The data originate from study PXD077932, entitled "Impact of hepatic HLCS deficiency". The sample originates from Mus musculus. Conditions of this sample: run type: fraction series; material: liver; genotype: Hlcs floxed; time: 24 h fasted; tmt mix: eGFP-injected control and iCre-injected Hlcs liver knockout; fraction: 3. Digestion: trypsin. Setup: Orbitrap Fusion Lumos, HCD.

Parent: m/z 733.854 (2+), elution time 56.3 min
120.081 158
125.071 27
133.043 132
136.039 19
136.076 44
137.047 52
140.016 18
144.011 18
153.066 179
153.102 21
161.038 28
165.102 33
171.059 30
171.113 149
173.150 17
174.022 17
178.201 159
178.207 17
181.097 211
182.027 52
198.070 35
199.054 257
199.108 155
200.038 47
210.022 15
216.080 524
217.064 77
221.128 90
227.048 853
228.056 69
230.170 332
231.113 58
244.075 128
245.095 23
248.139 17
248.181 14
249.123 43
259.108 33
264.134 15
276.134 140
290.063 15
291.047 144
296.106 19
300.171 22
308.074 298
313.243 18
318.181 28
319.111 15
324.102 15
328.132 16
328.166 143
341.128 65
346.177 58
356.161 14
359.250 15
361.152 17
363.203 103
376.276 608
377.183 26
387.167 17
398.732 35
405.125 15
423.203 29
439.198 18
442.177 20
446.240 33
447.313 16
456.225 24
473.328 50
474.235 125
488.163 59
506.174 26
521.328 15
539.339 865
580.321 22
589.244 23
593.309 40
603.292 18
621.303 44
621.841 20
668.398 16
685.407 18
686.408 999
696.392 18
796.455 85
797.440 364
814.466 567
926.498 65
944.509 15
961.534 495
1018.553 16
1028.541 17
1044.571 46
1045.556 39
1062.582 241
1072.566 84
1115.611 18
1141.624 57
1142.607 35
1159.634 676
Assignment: C(+57.02)M(+15.99)PTFQFYK(+229.16) (firm, 99%)
Modified residues: carbamidomethylation on C1, oxidation on M2 and a TMT 6/10/11-plex tag on K9
Elemental formula: C65[13C]4H100N13[15N]O17S2
Explained intensity: 69%
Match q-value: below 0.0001
Protein's organism: Mus musculus
Order not shown by the fragments: C1-M2
Fragment matches:
686.408,y3
539.339,y2
1159.634,y7
376.276,y1
814.466,y4
961.534,y5
797.440,y4-NH3
230.170,whole tag
308.074,b2
1062.582,y6
181.097,int. PT-H2O
120.081,imm F
199.108,int. PT
171.113,int. PT-CO
328.166,int. PTF-H2O
276.134,int. FQ
133.043,a1
244.075,b2-CH4SO
474.235,int. PTFQ
221.128,int. TF-CO
796.455,y4-H2O
341.128,b3-CH4SO
488.163,b4-H2O
231.113,int. TF-H2O
346.177,int. PTF
1141.624,y7-H2O
1044.571,y6-H2O
136.076,imm Y
621.303,int. PTFQF
249.123,int. TF
1045.556,y6-NH3
1142.607,y7-NH3
423.203,int. FQF
377.183,int. TFQ
506.174,b4
589.244,b5-CH4SO
245.095,int. M(+15.99)P
580.321,y7++
442.177,b4-CH4SO
439.198,int. QFY
248.139,int. FQ-CO
668.398,y3-H2O
521.328,y2-H2O
290.063,b2-H2O
359.250,y1-NH3
405.125,b3
944.509,y5-NH3